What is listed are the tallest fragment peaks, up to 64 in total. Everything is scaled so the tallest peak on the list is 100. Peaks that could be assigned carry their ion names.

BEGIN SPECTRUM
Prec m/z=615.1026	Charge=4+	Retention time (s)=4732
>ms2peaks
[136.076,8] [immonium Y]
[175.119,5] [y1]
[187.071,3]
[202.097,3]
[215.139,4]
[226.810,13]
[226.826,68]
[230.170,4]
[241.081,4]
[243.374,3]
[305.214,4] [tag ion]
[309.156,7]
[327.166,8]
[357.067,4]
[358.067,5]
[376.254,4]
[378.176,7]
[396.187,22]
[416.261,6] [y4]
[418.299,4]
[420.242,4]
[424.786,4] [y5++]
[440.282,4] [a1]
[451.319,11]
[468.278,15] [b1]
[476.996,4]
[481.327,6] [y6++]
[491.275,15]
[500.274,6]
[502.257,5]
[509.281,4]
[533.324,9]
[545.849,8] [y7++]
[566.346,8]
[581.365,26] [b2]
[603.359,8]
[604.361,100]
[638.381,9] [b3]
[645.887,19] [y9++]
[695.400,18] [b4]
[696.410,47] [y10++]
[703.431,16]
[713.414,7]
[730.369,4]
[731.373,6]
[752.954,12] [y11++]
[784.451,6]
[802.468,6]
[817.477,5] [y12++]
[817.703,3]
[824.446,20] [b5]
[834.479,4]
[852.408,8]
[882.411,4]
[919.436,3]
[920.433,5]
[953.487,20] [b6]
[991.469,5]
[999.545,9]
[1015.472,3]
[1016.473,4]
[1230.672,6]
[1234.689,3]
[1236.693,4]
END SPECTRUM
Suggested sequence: (tmtpro)-YLGGEELTEAEIK(tmtpro)GALR
How sure: very strong, 99%
PTMs: a TMTpro tag on the N-terminus and a TMTpro tag on K13; Elemental formula: C97[13C]14H183N23[15N]4O34; Theoretical neutral mass: 2456.3772 Da; Share of listed intensity explained: 35%; Bonds covered: 13 of 16; Precursor neutral mass: 2456.381 Da; Order taken from the database: E9-A10, G14-L16

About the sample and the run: Digestion protease: trypsin. Run on Orbitrap Fusion Lumos.